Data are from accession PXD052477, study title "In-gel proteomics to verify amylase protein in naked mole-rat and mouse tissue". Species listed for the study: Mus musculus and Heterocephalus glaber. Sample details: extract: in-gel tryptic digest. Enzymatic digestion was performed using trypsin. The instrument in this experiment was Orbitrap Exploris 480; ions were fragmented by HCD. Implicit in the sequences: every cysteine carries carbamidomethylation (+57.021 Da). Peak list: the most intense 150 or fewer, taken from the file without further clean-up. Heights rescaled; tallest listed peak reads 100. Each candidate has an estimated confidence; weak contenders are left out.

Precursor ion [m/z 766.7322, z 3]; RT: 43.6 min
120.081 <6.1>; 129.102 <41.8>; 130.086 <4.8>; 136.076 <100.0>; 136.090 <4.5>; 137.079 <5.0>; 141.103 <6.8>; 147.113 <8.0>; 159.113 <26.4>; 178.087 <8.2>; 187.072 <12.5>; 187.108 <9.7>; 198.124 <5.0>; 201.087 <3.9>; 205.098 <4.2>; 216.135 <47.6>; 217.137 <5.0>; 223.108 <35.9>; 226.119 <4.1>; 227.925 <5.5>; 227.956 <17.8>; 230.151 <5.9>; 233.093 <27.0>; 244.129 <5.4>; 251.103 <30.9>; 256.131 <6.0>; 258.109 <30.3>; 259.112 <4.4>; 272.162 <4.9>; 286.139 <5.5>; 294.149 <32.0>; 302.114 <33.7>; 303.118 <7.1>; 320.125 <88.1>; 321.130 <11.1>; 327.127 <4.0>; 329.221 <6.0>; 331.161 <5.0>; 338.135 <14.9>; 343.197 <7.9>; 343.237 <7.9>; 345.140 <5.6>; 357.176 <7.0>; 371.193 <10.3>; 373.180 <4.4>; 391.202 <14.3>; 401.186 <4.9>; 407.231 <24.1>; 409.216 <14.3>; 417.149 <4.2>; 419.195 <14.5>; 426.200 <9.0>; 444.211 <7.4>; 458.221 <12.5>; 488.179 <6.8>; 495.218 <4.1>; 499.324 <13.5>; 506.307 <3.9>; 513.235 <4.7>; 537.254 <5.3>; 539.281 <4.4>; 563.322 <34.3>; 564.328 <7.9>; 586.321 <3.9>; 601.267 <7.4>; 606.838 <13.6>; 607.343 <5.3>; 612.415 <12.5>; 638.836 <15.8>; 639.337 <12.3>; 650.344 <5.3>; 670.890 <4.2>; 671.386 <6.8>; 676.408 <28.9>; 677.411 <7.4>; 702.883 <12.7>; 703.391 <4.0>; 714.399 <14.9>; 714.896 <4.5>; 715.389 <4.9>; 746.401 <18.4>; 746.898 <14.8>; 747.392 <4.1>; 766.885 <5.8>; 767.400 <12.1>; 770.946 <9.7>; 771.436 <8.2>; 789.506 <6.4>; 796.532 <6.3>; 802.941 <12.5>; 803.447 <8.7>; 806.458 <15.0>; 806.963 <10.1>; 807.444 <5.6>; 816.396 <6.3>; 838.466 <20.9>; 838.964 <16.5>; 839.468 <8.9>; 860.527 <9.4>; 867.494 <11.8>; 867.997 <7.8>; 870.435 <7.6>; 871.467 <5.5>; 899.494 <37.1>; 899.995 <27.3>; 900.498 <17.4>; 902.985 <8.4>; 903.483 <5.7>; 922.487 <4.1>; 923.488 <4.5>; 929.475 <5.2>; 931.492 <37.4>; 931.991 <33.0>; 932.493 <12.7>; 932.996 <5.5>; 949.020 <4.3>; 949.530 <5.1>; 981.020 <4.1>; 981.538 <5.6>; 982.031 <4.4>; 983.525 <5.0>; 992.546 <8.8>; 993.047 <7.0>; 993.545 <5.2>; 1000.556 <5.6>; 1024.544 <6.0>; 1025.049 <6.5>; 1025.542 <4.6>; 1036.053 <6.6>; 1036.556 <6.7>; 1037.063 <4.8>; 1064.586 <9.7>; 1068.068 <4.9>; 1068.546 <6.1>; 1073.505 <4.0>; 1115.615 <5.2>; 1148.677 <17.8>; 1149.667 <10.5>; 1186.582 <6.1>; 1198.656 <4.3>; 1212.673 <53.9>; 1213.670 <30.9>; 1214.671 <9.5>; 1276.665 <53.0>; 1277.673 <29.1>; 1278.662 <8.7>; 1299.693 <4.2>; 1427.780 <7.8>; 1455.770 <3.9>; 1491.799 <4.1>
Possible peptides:
#1 YSSVGEAISKPDGM(+15.99)AIIGVLM(+15.99)K: high
Modified residues: oxidation on M14 and oxidation on M21 | Formula: C100H168N24O33S2 | Theoretical neutral mass: 2297.1647 Da | Mass error: +4.4 ppm | Bond coverage: 18 of 21 | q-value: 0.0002 | From protein: Carbonic anhydrase (Ca1, A0AAX6ST34) | Species: Heterocephalus glaber | Residues whose order the peaks leave open: P11-D12, G13-M14, A15-I16
Assignments: y1-H2O (129.102), y1-NH3 (130.086), Y immonium (136.076), Y immonium iso1 (137.079), y1 (147.113), internal SV-CO (159.113), internal GE (187.072), internal SV (187.108), internal SK-H2O (198.124), internal EA (201.087), internal SK (216.135), internal SK iso1 (217.137), a2 (223.108), internal SVG-H2O (226.119), y2-CH4SO (230.151), b2-H2O (233.093), internal SVG (244.129), b2 (251.103), internal GEA (258.109), internal GEA iso1 (259.112), internal AIS (272.162), internal VGE (286.139), y2 (294.149), b3-H2O (320.125), b3-H2O iso1 (321.130), internal ISK (329.221), internal SSVG (331.161), b3 (338.135), y3-CH4SO (343.237), internal VGEA (357.176), internal GEAI (371.193), y3 (407.231), b4-H2O (419.195), internal PDGM(+15.99)A (488.179), y5-CH4SO (499.324), y4 (506.307), y5 (563.322), y5 iso1 (564.328), internal PDGM(+15.99)AI (601.267), y12-CH4SO++ (606.838), y12-CH4SO++ iso1 (607.343), y12++ (638.836), y12++ iso1 (639.337), y6 (676.408), y6 iso1 (677.411), y13++ (702.883), y14-CH4SO++ (714.399), y14-CH4SO++ iso1 (714.896), y14++ (746.401), y14++ iso1 (746.898), y15-CH4SO++ (770.946), y8-CH4SO (796.532), y15++ (802.941), y15++ iso1 (803.447), y16-CH4SO++ (806.458), y16-CH4SO++ iso1 (806.963), y16++ (838.466), y16++ iso1 (838.964), y16++ iso2 (839.468), y8 (860.527), y18-CH4SO++ (899.494), y18-CH4SO++ iso1 (899.995), y18-CH4SO++ iso2 (900.498), y17++ (902.985), y17++ iso1 (903.483), y18-H2O++ (922.487), y18++ (931.492), y18++ iso1 (931.991), y18++ iso2 (932.493), y18++ iso3 (932.996), y19++ (981.020), y20-CH4SO++ (992.546), y20-CH4SO++ iso1 (993.047), y20-CH4SO++ iso2 (993.545), y20++ (1024.544), y20++ iso1 (1025.049), y20++ iso2 (1025.542), y21-CH4SO++ (1036.053), y21-CH4SO++ iso1 (1036.556), y21-CH4SO++ iso2 (1037.063), y10 (1064.586), y21++ (1068.068), y11-CH4SO (1115.615), y12-CH4SO (1212.673), y12-CH4SO iso1 (1213.670), y12-CH4SO iso2 (1214.671), y12 (1276.665), y12 iso1 (1277.673), y14 (1491.799)